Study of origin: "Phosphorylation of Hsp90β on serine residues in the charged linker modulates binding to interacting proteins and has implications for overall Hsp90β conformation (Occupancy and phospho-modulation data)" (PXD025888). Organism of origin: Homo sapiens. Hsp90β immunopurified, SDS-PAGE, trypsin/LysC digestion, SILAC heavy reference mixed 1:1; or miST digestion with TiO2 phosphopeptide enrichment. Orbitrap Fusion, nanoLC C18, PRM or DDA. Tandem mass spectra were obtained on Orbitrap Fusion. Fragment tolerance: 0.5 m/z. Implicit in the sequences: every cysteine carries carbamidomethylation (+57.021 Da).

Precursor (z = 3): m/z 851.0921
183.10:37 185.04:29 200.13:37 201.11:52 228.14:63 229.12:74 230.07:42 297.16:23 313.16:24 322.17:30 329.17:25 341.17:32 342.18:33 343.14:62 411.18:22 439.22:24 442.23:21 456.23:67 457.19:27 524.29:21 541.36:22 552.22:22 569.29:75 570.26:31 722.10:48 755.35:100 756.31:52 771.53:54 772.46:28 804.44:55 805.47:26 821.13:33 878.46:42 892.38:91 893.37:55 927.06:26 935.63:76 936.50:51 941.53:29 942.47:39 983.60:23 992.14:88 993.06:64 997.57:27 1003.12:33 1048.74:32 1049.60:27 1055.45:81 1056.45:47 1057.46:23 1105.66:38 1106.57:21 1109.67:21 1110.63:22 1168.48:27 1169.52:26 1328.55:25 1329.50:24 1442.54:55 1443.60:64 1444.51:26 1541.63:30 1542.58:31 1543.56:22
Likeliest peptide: LDINLLDNVVNCLYHGEGAQQR[Label:13C(6)15N(4)], 99%
Modifications: a heavy SILAC label on R22
Theoretical neutral mass: 2550.2524 Da
Mass error: +0.8 ppm
Taxon: Homo sapiens
Neutral mass: 2550.254 Da
Stretches of unproven order: L1-D2, D7-N8, G16-Q20
Identified fragments:
  185.04 y1
  201.11 a2
  229.12 b2
  313.16 y2
  342.18 b3
  439.22 b4-NH3
  456.23 b4
  457.19 b4 13C
  541.36 a5
  552.22 y5-NH3 or b5-NH3
  569.29 y5 or b5
  722.10 y12²⁺
  755.35 y7
  756.31 y7 13C
  771.53 y13²⁺
  821.13 y14²⁺
  892.38 y8
  893.37 y8 13C
  935.63 y16²⁺
  992.14 y17²⁺ or b17²⁺
  1048.74 y18²⁺
  1055.45 y9
  1056.45 y9 13C
  1105.66 y19²⁺
  1109.67 b10
  1168.48 y10
  1328.55 y11
  1329.50 y11 13C
  1442.54 y12
  1541.63 y13
  1542.58 y13 13C